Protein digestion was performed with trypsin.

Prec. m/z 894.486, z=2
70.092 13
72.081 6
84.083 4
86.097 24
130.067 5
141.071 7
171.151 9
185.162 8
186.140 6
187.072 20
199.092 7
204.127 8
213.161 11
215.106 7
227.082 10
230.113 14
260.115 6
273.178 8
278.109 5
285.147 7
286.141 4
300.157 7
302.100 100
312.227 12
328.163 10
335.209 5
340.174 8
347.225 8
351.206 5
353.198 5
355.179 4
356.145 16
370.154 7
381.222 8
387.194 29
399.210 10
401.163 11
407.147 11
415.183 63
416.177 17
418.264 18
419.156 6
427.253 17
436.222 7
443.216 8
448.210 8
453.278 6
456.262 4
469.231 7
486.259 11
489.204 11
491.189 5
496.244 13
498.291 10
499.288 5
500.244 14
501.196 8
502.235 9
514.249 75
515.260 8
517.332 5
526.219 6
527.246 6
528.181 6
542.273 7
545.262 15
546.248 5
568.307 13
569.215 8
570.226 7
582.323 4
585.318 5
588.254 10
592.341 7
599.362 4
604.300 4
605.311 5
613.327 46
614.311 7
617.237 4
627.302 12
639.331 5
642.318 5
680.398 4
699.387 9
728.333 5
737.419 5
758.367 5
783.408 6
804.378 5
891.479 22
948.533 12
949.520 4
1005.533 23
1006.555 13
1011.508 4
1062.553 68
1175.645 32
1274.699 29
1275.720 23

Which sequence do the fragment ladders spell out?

Precursor m/z 894.486, charge 2+, neutral mass 1786.957 Da.

In the y series, reading runs from the C-terminus and begins at water plus a proton (19.018):
y ion 347.225: +328.207 = a stretch of undetermined residues
y ion 418.264: +71.039 = A
y ion 517.332: +99.068 = V
y ion 680.398: +163.066 = Y
y ion 737.419: +57.021 = G
y ion 891.479: +154.060 = a gap that may be G + P (this step gives no order)
y ion 1005.533: +114.054 = a gap consistent with N, or G + G
y ion 1062.553: +57.020 = G
y ion 1175.645: +113.092 = L/I
y ion 1274.699: +99.054 = V
Final y -> MH+: 513.27 = a stretch of undetermined residues

Reading from the N-terminal end, the b series starts at a proton (1.007):
b ion 187.072: +186.065 = a gap that may be W, or A + D, or E + G (this step gives no order)
b ion 302.100: +115.028 = D
b ion 415.183: +113.083 = L/I
b ion 514.249: +99.066 = V
b ion 613.327: +99.078 = V

From these steps alone: [186.065 Da]DLVVLG[114.054 Da][154.060 Da]GYVA[328.207 Da]. L is written for L/I.

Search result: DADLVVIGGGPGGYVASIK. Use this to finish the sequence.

186.065: DA, 186.064 by calculation
114.054: GG, 114.043 by calculation
154.060: PG, 154.074 by calculation
328.207: SIK, 328.211 by calculation
Total: 1786.947 Da calculated, 1786.957 Da from the precursor.

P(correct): 90%
Peak annotations:
302.10: b_3
514.25: b_5
1062.55: y_12
415.18: b_4
613.33: b_6
1175.65: y_13
1274.70: y_14
86.10: Imm-L/I
1005.53: y_11
1275.72: y_14 isotope
891.48: y_9
187.07: b_2
418.26: y_4
427.25: int(DLVV)
496.24: b_5-H2O
948.53: y_10
312.23: int(LVV)
486.26: a_5
213.16: int(LV)
185.16: int(LV-CO)
347.23: y_3
515.26: b_5 isotope
300.16: int(ADL)
72.08: Imm-V
783.41: b_8
737.42: y_7
278.11: int(GGY)
585.32: a_6
517.33: y_5
84.08: Imm-K-NH3
680.40: y_6